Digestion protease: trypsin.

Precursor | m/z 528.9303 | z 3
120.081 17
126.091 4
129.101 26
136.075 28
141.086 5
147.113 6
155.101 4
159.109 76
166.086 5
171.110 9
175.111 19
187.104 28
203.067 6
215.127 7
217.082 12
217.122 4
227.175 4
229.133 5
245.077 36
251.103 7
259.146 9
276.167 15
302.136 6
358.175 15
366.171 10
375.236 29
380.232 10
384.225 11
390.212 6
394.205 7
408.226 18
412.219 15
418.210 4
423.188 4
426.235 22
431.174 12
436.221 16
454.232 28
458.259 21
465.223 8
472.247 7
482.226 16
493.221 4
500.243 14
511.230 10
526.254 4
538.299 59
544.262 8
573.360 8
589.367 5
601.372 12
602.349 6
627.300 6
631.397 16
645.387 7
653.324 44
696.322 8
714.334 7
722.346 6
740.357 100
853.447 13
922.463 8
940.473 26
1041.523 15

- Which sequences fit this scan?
  SVDELTSLSDYVTR
Probability correct: 0.99

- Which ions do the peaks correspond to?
  y2 = 276.17, y3 = 375.24, y4 = 538.30, y5 = 653.32, y6 = 740.36, y7 = 853.45, y8 = 940.47, y9 = 1041.52, b3 = 302.14, b4 = 431.17, b5 = 544.26, y6-H2O = 722.35, y8-H2O = 922.46, b5-H2O = 526.25, b6-H2O = 627.30, b7-H2O = 714.33, immonium Y = 136.08

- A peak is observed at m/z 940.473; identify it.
  At m/z 940.473: y8, corresponding to the last 8 residues (SLSDYVTR), charge 1+.